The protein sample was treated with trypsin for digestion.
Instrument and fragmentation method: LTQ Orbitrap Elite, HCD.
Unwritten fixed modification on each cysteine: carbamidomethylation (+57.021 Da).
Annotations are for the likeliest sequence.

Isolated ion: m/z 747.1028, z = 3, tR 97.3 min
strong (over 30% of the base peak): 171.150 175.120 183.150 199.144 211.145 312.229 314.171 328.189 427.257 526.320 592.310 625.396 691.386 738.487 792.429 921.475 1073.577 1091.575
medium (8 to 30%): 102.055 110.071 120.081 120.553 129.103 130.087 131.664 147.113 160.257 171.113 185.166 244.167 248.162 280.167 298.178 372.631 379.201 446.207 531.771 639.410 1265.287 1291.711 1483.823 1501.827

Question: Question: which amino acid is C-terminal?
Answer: K (lysine).

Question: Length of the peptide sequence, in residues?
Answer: Residue count: 22.

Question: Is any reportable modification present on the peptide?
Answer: Nope.

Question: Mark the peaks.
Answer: immonium E 102.06, y1-H2O 129.10, y1-NH3 130.09, y1 147.11, int LG 171.11, a2 171.15, int IP-CO 183.15, b2 199.14, int IP 211.15, y2 248.16, int PLS-H2O 280.17, int PLS 298.18, b3 312.23, int VDV 314.17, int LVD 328.19, y3 379.20, int VLVD 427.26, b5 526.32, y6 592.31, b6 625.40, y7 691.39, b7 738.49, y8 792.43, y9 921.48, y11-H2O 1073.58, y11 1091.58, y13 1291.71, y15-H2O 1483.82, y15 1501.83

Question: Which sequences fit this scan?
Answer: VVLVDVIPLSLGIETVGGVMTK (prob. 99%)

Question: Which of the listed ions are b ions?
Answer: b2, b3, b5, b6 and b7.

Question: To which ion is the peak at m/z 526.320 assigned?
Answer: Ion b5 is the peak at m/z 526.320: the first 5 residues (VVLVD), charge 1+.

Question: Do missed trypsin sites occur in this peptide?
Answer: None were missed.

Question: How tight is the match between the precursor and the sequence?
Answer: The expected m/z is 747.1042, making the error -1.9 ppm.